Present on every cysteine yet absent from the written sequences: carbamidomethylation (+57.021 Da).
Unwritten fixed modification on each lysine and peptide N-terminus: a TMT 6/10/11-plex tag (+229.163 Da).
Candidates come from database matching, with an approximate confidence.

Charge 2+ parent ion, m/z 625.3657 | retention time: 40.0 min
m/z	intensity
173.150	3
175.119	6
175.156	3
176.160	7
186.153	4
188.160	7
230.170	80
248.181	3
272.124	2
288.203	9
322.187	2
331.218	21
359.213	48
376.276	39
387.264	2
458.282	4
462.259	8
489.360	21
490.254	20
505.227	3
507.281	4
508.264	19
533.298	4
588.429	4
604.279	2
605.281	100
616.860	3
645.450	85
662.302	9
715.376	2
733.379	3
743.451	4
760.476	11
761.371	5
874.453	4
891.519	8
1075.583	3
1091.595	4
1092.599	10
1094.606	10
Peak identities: 230.170 [cleaved tag], 272.124 [int(DGV)], 331.218 [a1], 359.213 [b1], 376.276 [y1], 462.259 [a2], 489.360 [y2], 490.254 [b2], 588.429 [y3], 605.281 [b3], 645.450 [y4], 662.302 [b4], 733.379 [a5], 743.451 [y5-17], 760.476 [y5], 761.371 [b5], 874.453 [b6], 891.519 [y6]
Possible peptides:
* EMDGVLK: 45%
* MEDGVLK: 25%
Two adjacent residues could be the other way round.
Measured neutral mass: 1248.717 Da

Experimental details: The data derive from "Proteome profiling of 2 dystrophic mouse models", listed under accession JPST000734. Sample: Mus musculus. Sample details: strain: C57BL/6 background; material: tibialis anterior muscle; health: mixed: healthy and Duchenne muscular dystrophy models; time: 16 weeks of age; multiplexed genotypes: wild type, mdx, mdx52 (3 mice each); fraction: IEF fraction 24. The enzyme used for digestion was trypsin. Mass spectrometer Q Exactive, fragmentation HCD.